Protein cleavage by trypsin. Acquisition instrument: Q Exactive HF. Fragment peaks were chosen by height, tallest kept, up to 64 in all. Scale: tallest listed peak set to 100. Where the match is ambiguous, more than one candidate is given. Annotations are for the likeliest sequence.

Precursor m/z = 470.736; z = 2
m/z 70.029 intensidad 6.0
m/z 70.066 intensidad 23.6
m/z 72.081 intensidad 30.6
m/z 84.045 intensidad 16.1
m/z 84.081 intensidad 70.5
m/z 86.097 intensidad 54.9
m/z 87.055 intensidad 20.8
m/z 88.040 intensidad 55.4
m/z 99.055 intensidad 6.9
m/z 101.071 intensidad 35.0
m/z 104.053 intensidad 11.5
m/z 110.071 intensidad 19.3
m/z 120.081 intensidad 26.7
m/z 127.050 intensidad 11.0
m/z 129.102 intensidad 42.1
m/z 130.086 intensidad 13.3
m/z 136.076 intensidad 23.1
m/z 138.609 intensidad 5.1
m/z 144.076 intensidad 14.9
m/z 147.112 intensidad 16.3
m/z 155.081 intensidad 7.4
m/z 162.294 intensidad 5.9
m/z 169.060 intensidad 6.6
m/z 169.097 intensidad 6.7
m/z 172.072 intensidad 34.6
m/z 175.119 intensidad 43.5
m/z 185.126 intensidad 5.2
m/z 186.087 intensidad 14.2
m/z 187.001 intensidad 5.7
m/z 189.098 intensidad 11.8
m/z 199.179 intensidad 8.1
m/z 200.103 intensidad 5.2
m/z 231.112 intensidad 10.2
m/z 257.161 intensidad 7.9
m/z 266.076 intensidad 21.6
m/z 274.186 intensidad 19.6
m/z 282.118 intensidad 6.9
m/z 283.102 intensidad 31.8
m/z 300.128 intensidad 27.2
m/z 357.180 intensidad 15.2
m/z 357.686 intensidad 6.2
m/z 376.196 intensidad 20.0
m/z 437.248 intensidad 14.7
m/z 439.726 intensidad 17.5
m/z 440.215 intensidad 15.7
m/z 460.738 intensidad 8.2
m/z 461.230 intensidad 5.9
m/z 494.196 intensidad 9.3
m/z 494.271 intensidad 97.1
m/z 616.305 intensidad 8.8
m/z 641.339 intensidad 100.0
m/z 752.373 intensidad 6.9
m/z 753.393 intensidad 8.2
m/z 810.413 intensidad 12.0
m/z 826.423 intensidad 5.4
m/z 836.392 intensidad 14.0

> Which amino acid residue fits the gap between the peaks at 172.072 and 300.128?
The two peaks differ by 128.056; this matches glutamine (Q), residue mass 128.059.

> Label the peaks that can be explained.
72.081 is V immonium | 84.045 is Q-NH3 immonium | 87.055 is a1 | 101.071 is Q immonium | 120.081 is F immonium | 136.076 is Y immonium | 144.076 is a2 | 172.072 is b2 | 175.119 is y1 | 186.087 is internal GQ | 257.161 is y2-NH3 | 274.186 is y2 | 282.118 is b3-H2O | 283.102 is b3-NH3 | 300.128 is b3 | 437.248 is y3 | 494.271 is y4 | 641.339 is y5 | 752.373 is y6-NH3 | 826.423 is y7

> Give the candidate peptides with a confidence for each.
  NGQFGYVR	99%

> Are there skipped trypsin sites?
None present.

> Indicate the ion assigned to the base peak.
m/z 641.339 corresponds to y5, i.e. the last 5 residues (FGYVR), charge 1+.

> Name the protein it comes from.
Lipoprotein (BATR1942_13985, A0ABM5M0W3), residues 56 to 63.

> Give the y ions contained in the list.
y1, y2, y3, y4, y5 and y7.